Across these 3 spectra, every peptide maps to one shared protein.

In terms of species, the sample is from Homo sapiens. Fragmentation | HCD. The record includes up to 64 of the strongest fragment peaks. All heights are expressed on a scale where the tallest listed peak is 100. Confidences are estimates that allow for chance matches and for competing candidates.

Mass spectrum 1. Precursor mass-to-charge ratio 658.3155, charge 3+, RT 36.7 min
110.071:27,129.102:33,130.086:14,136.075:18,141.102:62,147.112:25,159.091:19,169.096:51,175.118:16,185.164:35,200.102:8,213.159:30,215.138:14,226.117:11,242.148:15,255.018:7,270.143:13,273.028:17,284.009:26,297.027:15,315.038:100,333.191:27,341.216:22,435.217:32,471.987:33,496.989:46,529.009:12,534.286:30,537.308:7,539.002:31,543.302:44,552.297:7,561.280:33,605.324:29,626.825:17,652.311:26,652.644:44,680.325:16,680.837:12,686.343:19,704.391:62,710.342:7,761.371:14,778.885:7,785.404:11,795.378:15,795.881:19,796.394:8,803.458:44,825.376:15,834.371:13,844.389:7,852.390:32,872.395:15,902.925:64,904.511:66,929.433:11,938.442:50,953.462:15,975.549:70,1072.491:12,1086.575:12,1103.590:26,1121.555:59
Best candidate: PATNTETHPAKDETFWK (0.99)
Annotated peaks: 147.11: y1; 333.19: y2; 710.34: y5; 825.38: y6; 953.46: y7; 1121.56: y9; 561.28: y9(2+); 680.33: y11(2+); 795.38: y13(2+); 902.93: y15(2+); 938.44: y16(2+); 169.10: b2; 270.14: b3; 852.39: b8; 129.10: y1-H2O; 130.09: y1-NH3; 929.43: y16-H2O(2+); 834.37: b8-H2O; 141.10: a2; 242.15: a3; 652.31: parent-H2O(3+); 652.64: parent-NH3(3+); 110.07: immonium H; 159.09: immonium W; 795.88: y13(2+) M+1

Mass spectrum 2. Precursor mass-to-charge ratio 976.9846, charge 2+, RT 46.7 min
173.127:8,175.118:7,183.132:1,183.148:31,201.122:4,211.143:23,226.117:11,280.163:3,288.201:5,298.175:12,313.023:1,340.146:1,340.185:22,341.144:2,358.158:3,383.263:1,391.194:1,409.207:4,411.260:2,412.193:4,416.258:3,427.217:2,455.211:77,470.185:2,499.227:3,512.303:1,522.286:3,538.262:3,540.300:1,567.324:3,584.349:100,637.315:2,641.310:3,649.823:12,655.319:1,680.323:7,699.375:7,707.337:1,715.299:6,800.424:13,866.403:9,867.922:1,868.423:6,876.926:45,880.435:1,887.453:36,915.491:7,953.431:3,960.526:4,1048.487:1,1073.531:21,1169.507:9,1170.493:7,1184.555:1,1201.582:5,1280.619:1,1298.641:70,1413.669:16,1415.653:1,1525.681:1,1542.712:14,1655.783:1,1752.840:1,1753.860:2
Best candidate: SLPIEDPQWSTDPAQIR (0.99)
Annotated peaks: 175.12: y1; 288.20: y2; 416.26: y3; 584.35: y5; 699.38: y6; 800.42: y7; 887.45: y8; 1073.53: y9; 1201.58: y10; 1298.64: y11; 649.82: y11(2+); 1413.67: y12; 707.34: y12(2+); 1542.71: y13; 1655.78: y14; 1752.84: y15; 876.93: y15(2+); 201.12: b2; 298.18: b3; 411.26: b4; 540.30: b5; 880.44: b8; 567.32: y5-NH3; 1184.56: y10-NH3; 641.31: y11-NH3(2+); 1525.68: y13-NH3; 867.92: y15-H2O(2+); 280.16: b3-H2O; 522.29: b5-H2O; 637.32: b6-H2O; 173.13: a2; 383.26: a4; 512.30: a5; 183.15: LP-CO internal; 211.14: LP internal; 226.12: PQ internal; 340.15: IED-H2O internal; 340.19: PIE internal; 341.14: DPQ internal; 358.16: IED internal; 412.19: PQW internal; 455.21: PIED internal; 470.19: EDPQ internal; 499.23: PQWS internal; 680.32: PIEDPQ internal; 715.30: PQWSTD internal

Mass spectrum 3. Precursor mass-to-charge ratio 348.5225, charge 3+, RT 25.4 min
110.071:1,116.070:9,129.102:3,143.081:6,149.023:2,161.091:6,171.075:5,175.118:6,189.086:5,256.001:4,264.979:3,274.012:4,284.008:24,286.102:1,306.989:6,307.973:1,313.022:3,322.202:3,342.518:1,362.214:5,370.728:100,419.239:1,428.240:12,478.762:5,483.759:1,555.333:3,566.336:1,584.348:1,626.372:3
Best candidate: STDPAQIRR (0.99)
Annotated peaks: 175.12: y1; 322.20: y5(2+); 370.73: y6(2+); 428.24: y7(2+); 478.76: y8(2+); 189.09: b2; 555.33: y4-NH3; 626.37: y5-NH3; 362.21: y6-NH3(2+); 419.24: y7-H2O(2+); 171.08: b2-H2O; 286.10: b3-H2O; 161.09: a2; 342.52: parent-H2O(3+); 566.34: PAQIR internal

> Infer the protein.
Protein TESPA1 (TESPA1, A2RU30).

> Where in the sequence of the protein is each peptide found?
SLPIEDPQWSTDPAQIR (394-410), STDPAQIRR (403-411), PATNTETHPAKDETFWK (417-433).

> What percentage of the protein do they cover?
35 of its 521 residues (7%).